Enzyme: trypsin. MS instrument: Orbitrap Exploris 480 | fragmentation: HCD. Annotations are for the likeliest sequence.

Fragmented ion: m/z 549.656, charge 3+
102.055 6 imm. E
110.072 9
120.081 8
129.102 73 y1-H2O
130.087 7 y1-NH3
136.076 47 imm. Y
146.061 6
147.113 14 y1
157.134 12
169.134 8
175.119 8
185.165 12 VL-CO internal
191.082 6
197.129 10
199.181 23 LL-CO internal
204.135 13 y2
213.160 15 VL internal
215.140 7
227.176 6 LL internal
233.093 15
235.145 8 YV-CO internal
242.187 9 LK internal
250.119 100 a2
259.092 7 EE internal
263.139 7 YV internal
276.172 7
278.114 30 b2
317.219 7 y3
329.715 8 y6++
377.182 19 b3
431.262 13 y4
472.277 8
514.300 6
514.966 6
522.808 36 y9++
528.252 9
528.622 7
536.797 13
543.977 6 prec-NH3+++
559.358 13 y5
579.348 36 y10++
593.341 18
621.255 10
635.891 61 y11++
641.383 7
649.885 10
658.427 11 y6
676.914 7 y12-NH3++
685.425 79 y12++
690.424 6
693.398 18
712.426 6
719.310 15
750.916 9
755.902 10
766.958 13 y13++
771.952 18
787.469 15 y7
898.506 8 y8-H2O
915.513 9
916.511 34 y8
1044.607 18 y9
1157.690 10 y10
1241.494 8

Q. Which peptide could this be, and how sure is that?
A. NYVLLKEEVKNLGK (confident)